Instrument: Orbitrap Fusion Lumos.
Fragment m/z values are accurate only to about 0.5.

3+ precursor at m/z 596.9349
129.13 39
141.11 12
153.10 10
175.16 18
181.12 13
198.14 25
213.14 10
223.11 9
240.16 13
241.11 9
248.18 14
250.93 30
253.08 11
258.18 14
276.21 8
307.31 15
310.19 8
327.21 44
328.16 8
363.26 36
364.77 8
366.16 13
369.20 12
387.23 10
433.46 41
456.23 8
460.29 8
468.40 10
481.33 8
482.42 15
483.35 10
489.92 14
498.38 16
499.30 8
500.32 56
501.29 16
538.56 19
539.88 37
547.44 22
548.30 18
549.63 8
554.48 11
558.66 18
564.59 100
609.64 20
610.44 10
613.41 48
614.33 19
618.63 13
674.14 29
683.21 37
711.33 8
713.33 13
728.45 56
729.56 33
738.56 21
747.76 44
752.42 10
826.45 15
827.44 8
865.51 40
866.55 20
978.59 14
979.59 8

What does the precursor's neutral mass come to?
1787.783 Da. Working: subtract the proton mass 1.00728 from the m/z, then multiply by 3.

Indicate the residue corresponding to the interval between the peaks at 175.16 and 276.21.
Gap 101.05: threonine (T), residue mass 101.05.

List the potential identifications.
S[+79.9663]KEEQELHDIHSTR (99%)

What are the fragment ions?
y1	175.16
b2-H3PO4	198.14
b3²⁺	213.14
y4²⁺	250.93
y2-H2O	258.18
y2	276.21
y5²⁺	307.31
b3-H3PO4 or y8³⁺	327.21
y3	363.26
y6²⁺	364.77
y7²⁺	433.46
b4-H3PO4	456.23
b8-H3PO4²⁺	482.42
y8²⁺	489.92
y4	500.32
y4+i	501.29
b9-H3PO4²⁺	539.88
y9²⁺	554.48
parent-H3PO4³⁺	564.59
y5	613.41
y5+i	614.33
y10²⁺	618.63
y11²⁺	683.21
y6-NH3	711.33
b6-H3PO4	713.33
y6	728.45
y6+i	729.56
y12-H2O²⁺	738.56
y12²⁺	747.76
b7-H3PO4	826.45
b7-H3PO4+i	827.44
y7	865.51
y7+i	866.55
y8	978.59
y8+i	979.59

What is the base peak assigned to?
At m/z 564.59: parent-H3PO4³⁺, corresponding to the whole peptide after loss of phosphoric acid.

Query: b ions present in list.
b3.